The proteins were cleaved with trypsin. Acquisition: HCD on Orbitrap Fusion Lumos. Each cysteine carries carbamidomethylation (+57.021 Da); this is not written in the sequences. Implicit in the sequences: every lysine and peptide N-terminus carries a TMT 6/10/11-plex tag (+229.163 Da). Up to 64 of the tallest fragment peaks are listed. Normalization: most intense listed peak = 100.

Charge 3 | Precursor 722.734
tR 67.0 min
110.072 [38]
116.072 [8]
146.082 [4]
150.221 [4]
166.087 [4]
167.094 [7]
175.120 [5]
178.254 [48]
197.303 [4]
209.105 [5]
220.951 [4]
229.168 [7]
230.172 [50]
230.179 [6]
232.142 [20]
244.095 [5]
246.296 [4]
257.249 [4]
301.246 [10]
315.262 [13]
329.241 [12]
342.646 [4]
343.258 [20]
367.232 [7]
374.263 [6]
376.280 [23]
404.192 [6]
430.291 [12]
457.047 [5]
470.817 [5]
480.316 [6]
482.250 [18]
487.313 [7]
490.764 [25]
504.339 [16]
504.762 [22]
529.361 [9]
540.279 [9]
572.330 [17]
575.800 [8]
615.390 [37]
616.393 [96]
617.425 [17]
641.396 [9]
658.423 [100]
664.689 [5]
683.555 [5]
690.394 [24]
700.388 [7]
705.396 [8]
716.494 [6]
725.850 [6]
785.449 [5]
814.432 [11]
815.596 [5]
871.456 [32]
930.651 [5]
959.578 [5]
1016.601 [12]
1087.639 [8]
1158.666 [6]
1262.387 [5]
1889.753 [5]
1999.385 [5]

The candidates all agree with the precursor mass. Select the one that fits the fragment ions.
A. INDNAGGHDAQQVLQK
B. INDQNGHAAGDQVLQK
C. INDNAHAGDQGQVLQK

Option B. Matches among the b and y ions: 12 for A, 16 for B and 8 for C.

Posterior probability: 99%
Ions assigned: 376.280 y1; 504.339 y2; 617.425 y3; 716.494 y4; 959.578 y6; 1016.601 y7; 1087.639 y8; 343.258 b1; 572.330 b3; 700.388 b4; 814.432 b5; 871.456 b6; 504.762 b7++; 540.279 b8++; 575.800 b9++; 725.850 b12++; 487.313 y2-NH3; 315.262 a1; 244.095 int. AGD; 110.072 Imm-H; 230.172 whole tag